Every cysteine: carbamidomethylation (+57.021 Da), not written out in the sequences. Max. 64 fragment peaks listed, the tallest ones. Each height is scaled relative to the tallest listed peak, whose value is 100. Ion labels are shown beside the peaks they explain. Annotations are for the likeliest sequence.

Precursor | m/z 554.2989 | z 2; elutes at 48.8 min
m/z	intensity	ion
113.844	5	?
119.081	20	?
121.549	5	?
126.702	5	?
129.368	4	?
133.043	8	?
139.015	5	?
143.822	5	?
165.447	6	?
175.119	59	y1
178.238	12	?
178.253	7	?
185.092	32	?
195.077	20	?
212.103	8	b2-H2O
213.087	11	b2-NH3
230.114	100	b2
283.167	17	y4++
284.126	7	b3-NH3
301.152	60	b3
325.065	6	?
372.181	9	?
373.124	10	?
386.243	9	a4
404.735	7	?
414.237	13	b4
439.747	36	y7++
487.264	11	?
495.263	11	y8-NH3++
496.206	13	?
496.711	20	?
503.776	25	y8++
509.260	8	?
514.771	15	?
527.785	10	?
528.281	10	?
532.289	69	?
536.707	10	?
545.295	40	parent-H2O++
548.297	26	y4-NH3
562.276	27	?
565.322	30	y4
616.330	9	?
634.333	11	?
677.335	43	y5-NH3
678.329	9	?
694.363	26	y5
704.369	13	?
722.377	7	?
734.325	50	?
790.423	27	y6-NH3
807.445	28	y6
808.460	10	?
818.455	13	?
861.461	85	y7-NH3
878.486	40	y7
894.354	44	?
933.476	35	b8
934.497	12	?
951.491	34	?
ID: TQAIESFRR 0.99
PTMs: none | Mass error: -0.0 ppm | Intensity explained: 56% | Source protein: Vitellogenin-6 (vit-6, P18948) | Neutral mass: 1106.583 Da

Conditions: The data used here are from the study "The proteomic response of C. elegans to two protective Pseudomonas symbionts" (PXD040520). This sample is of Caenorhabditis elegans origin. Conditions of this sample: material: whole body; genotype: wild type; treatment: Pseudomonas lurida MYb11; time: 12 h post L4 (young adult); medium: peptone-free medium plates. Protein digestion was performed with trypsin. The spectra come from Orbitrap Fusion Lumos, and fragmentation was by HCD.